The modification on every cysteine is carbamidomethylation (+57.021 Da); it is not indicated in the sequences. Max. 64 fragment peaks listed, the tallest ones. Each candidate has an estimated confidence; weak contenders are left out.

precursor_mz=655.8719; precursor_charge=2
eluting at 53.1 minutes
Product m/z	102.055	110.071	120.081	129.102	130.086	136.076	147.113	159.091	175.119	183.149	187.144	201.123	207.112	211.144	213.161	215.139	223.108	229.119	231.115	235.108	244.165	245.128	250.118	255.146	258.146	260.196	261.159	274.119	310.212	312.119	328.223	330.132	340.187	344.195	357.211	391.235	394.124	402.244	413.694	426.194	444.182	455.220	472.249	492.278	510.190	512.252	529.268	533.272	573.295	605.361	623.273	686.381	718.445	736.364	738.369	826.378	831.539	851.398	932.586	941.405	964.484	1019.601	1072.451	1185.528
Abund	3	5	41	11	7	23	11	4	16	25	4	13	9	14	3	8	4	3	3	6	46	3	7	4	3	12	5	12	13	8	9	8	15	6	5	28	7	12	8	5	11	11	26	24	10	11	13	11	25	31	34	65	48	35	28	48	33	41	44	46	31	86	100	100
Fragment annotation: {"147.11": "y1+", "244.17": "y2+", "391.24": "y3+", "492.28": "y4+", "605.36": "y5+", "718.45": "y6+", "831.54": "y7+", "932.59": "y8+", "1019.60": "y9+", "129.10": "y1-H2O+", "130.09": "y1-NH3+", "274.12": "b3-H2O+", "310.21": "int(TLL-H2O)", "328.22": "int(TLL)", "120.08": "imm(F)"}
Sequences that fit:
* GSFSTLLLTFPK, 0.99
Molecular formula: C63H99N13O17; Matched intensity: 33%; Bonds covered: 9 of 11; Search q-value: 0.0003; Protein: EF-hand domain-containing protein (PPAR00522_LOCUS5958, A0A7S0URI0); Measured neutral mass: 1309.729 Da

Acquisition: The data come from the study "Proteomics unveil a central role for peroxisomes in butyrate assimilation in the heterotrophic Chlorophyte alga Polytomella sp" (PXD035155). The material is from Polytomella sp. SAG 198.80. Sample details: strain: SAG 198.80; material: cells; medium: HBP medium with butyrate (1 gC/L); time: exponential growth phase. Protease used: trypsin. The measurements were made on Q Exactive HF.